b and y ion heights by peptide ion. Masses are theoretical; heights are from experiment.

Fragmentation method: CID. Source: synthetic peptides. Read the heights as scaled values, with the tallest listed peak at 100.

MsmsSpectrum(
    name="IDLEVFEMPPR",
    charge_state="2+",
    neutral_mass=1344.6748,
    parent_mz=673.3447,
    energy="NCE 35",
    peak_list=[
    (229.118, 2, "b2"),
    (272.172, 3, "y2"),
    (342.202, 5, "b3"),
    (369.224, 100, "y3"),
    (471.245, 8, "b4"),
    (500.265, 25, "y4"),
    (559.289, 10, "y9++"),
    (570.313, 20, "b5"),
    (616.803, 2, "y10++"),
    (629.308, 21, "y5"),
    (717.382, 10, "b6"),
    (776.376, 50, "y6"),
    (846.424, 20, "b7"),
    (875.444, 20, "y7"),
    (977.465, 89, "b8"),
    (1004.487, 7, "y8"),
    (1074.518, 3, "b9"),
    (1117.571, 5, "y9")
]
)

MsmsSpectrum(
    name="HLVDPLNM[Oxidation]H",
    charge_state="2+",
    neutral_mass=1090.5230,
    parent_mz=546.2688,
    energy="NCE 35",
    peak_list=[
    (251.150, 53, "b2"),
    (281.653, 1, "b5++"),
    (303.112, 3, "y2"),
    (338.195, 1, "b6++"),
    (350.219, 7, "b3"),
    (371.663, 9, "y6++"),
    (395.216, 2, "b7++"),
    (417.155, 5, "y3"),
    (421.197, 4, "y7++"),
    (465.246, 89, "b4"),
    (468.734, 6, "b8++"),
    (477.739, 2, "y8++"),
    (530.239, 7, "y4"),
    (627.292, 100, "y5"),
    (675.382, 5, "b6"),
    (742.319, 13, "y6"),
    (789.425, 4, "b7"),
    (841.387, 46, "y7"),
    (936.461, 10, "b8"),
    (954.471, 7, "y8")
]
)

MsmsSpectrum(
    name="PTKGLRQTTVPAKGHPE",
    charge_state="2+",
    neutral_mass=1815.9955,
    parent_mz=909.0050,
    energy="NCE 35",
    peak_list=[
    (382.172, 2, "y3"),
    (439.194, 4, "y4"),
    (492.285, 4, "b9++"),
    (567.289, 3, "y5"),
    (590.346, 2, "b11++"),
    (653.409, 2, "b6"),
    (689.912, 2, "b13++"),
    (717.397, 2, "y13++"),
    (718.423, 4, "b14++"),
    (735.378, 31, "y7"),
    (745.907, 3, "y14++"),
    (786.952, 100, "b15++"),
    (809.955, 1, "y15++"),
    (834.447, 3, "y8"),
    (835.478, 9, "b16++"),
    (860.479, 9, "y16++"),
    (882.516, 5, "b8"),
    (935.495, 1, "y9"),
    (983.563, 1, "b9"),
    (1036.542, 1, "y10"),
    (1082.632, 39, "b10"),
    (1250.722, 5, "b12"),
    (1378.817, 12, "b13"),
    (1435.838, 5, "b14"),
    (1572.897, 2, "b15")
]
)

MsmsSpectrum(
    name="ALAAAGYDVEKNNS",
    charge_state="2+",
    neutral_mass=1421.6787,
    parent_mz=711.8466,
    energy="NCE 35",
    peak_list=[
    (220.093, 2, "y2"),
    (256.166, 3, "b3"),
    (327.203, 5, "b4"),
    (334.136, 4, "y3"),
    (398.240, 9, "b5"),
    (455.261, 4, "b6"),
    (462.231, 13, "y4"),
    (545.282, 3, "b11++"),
    (548.749, 1, "y10++"),
    (584.267, 3, "y11++"),
    (591.273, 12, "y5"),
    (602.304, 14, "b12++"),
    (618.325, 15, "b7"),
    (619.786, 9, "y12++"),
    (659.325, 100, "b13++"),
    (676.328, 5, "y13++"),
    (690.342, 8, "y6"),
    (733.352, 6, "b8"),
    (805.369, 14, "y7"),
    (832.420, 12, "b9"),
    (961.463, 19, "b10"),
    (968.432, 9, "y8"),
    (1025.453, 24, "y9"),
    (1089.557, 16, "b11"),
    (1096.491, 10, "y10"),
    (1167.528, 3, "y11"),
    (1203.600, 10, "b12"),
    (1238.565, 2, "y12")
]
)

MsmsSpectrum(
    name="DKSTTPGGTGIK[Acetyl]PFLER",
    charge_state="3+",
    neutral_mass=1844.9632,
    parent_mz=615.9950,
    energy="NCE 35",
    peak_list=[
    (244.129, 1, "b2"),
    (304.162, 3, "y2"),
    (331.161, 19, "b3"),
    (416.240, 23, "y6++"),
    (417.246, 4, "y3"),
    (423.204, 1, "b9++"),
    (432.209, 1, "b4"),
    (451.714, 2, "b10++"),
    (472.782, 5, "y7++"),
    (501.293, 9, "y8++"),
    (508.256, 6, "b11++"),
    (533.257, 22, "b5"),
    (551.816, 2, "y9++"),
    (564.314, 4, "y4"),
    (580.327, 2, "y10++"),
    (593.309, 33, "b12++"),
    (657.364, 38, "y12++"),
    (661.367, 100, "y5"),
    (687.331, 1, "b7"),
    (707.888, 5, "y13++"),
    (715.370, 1, "b14++"),
    (744.352, 1, "b8"),
    (771.912, 3, "b15++"),
    (801.928, 3, "y15++"),
    (831.472, 27, "y6"),
    (836.433, 2, "b16++"),
    (845.400, 5, "b9"),
    (902.421, 5, "b10"),
    (944.556, 3, "y7"),
    (1001.578, 2, "y8"),
    (1015.505, 6, "b11"),
    (1185.611, 7, "b12")
]
)

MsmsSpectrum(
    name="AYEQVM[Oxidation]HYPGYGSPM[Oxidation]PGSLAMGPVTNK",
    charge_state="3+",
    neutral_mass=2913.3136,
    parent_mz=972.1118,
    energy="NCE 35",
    peak_list=[
    (362.203, 6, "y3"),
    (461.272, 1, "y4"),
    (558.325, 12, "y5"),
    (586.311, 24, "y12++"),
    (591.277, 3, "b5"),
    (596.758, 2, "b10++"),
    (615.346, 38, "y6"),
    (659.828, 5, "y13++"),
    (678.290, 7, "b11++"),
    (706.801, 5, "b12++"),
    (708.355, 100, "y14++"),
    (738.313, 3, "b6"),
    (746.387, 30, "y7"),
    (750.317, 16, "b13++"),
    (751.871, 20, "y15++"),
    (780.381, 17, "y16++"),
    (798.843, 4, "b14++"),
    (817.424, 32, "y8"),
    (861.913, 5, "y17++"),
    (872.361, 32, "b15++"),
    (875.372, 4, "b7"),
    (890.424, 2, "y18++"),
    (920.887, 3, "b16++"),
    (930.508, 28, "y9"),
    (938.950, 34, "y19++"),
    (949.398, 7, "b17++"),
    (992.914, 6, "b18++"),
    (1017.540, 8, "y10"),
    (1020.482, 5, "y20++"),
    (1038.435, 33, "b8"),
    (1049.456, 12, "b19++"),
    (1074.561, 3, "y11"),
    (1084.974, 22, "b20++"),
    (1089.011, 3, "y21++"),
    (1135.488, 4, "b9"),
    (1150.495, 25, "b21++"),
    (1162.529, 8, "y22++"),
    (1171.614, 74, "y12"),
    (1179.005, 6, "b22++"),
    (1192.509, 6, "b10"),
    (1212.063, 2, "y23++"),
    (1277.066, 7, "b24++"),
    (1318.649, 14, "y13"),
    (1327.590, 6, "b25++"),
    (1340.614, 1, "y25++"),
    (1355.573, 24, "b11"),
    (1384.611, 4, "b26++"),
    (1412.594, 9, "b12"),
    (1415.702, 19, "y14"),
    (1499.626, 43, "b13"),
    (1502.734, 3, "y15"),
    (1559.756, 3, "y16"),
    (1743.714, 6, "b15")
]
)

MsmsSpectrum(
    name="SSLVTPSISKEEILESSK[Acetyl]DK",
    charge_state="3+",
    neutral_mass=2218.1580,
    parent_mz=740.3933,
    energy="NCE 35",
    peak_list=[
    (262.140, 2, "y2"),
    (288.155, 5, "b3"),
    (368.180, 1, "y6++"),
    (387.224, 9, "b4"),
    (424.722, 3, "y7++"),
    (432.245, 8, "y3"),
    (481.264, 2, "y8++"),
    (488.271, 13, "b5"),
    (500.787, 2, "b10++"),
    (519.277, 16, "y4"),
    (565.309, 4, "b11++"),
    (585.324, 4, "b6"),
    (606.309, 47, "y5"),
    (610.306, 2, "y10++"),
    (629.830, 8, "b12++"),
    (672.356, 7, "b7"),
    (674.354, 6, "y11++"),
    (686.372, 24, "b13++"),
    (717.870, 23, "y12++"),
    (735.352, 8, "y6"),
    (774.412, 1, "y13++"),
    (785.440, 3, "b8"),
    (807.435, 24, "b15++"),
    (817.928, 3, "y14++"),
    (848.436, 23, "y7"),
    (850.951, 13, "b16++"),
    (866.454, 89, "y15++"),
    (872.472, 11, "b9"),
    (894.467, 8, "b17++"),
    (916.978, 100, "y16++"),
    (961.520, 8, "y8"),
    (966.512, 51, "y17++"),
    (979.520, 10, "b18++"),
    (1000.567, 2, "b10"),
    (1023.054, 22, "y18++"),
    (1037.034, 53, "b19++"),
    (1066.570, 2, "y19++"),
    (1258.652, 2, "b12"),
    (1371.737, 2, "b13")
]
)

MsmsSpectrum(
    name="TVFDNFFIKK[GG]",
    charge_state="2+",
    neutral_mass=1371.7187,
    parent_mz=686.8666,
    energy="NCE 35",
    peak_list=[
    (201.123, 4, "b2"),
    (261.156, 19, "y1"),
    (348.192, 3, "b3"),
    (389.251, 51, "y2"),
    (455.761, 2, "y6++"),
    (463.219, 6, "b4"),
    (502.335, 22, "y3"),
    (513.274, 2, "y7++"),
    (577.262, 7, "b5"),
    (586.809, 100, "y8++"),
    (636.343, 3, "y9++"),
    (649.403, 40, "y4"),
    (724.330, 6, "b6"),
    (796.472, 17, "y5"),
    (871.398, 3, "b7"),
    (910.515, 19, "y6"),
    (984.483, 9, "b8"),
    (1025.542, 20, "y7"),
    (1112.578, 4, "b9"),
    (1172.610, 39, "y8")
]
)

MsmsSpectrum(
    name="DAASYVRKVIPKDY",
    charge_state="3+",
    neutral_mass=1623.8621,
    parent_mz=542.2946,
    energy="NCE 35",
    peak_list=[
    (182.081, 1, "y1"),
    (187.071, 11, "b2"),
    (213.105, 2, "y3++"),
    (258.108, 4, "b3"),
    (261.632, 1, "y4++"),
    (297.108, 4, "y2"),
    (318.174, 1, "y5++"),
    (345.140, 2, "b4"),
    (425.203, 3, "y3"),
    (431.755, 1, "y7++"),
    (446.238, 1, "b8++"),
    (495.772, 12, "b9++"),
    (508.204, 3, "b5"),
    (509.806, 3, "y8++"),
    (522.256, 20, "y4"),
    (552.314, 2, "b10++"),
    (559.340, 6, "y9++"),
    (607.272, 1, "b6"),
    (635.340, 11, "y5"),
    (640.872, 20, "y10++"),
    (664.888, 18, "b12++"),
    (684.388, 65, "y11++"),
    (719.906, 100, "y12++"),
    (722.401, 9, "b13++"),
    (734.408, 4, "y6"),
    (755.425, 7, "y13++"),
    (763.373, 2, "b7"),
    (891.468, 2, "b8"),
    (1103.621, 2, "b10")
]
)

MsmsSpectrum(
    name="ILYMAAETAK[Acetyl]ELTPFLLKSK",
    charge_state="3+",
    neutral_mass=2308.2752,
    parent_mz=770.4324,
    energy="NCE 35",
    peak_list=[
    (227.175, 2, "b2"),
    (390.239, 2, "b3"),
    (592.316, 2, "b5"),
    (663.353, 1, "b6"),
    (708.927, 2, "y12++"),
    (759.451, 2, "y13++"),
    (823.972, 6, "y14++"),
    (859.490, 14, "y15++"),
    (895.009, 20, "y16++"),
    (960.529, 20, "y17++"),
    (1042.061, 100, "y18++"),
    (1098.603, 6, "y19++")
]
)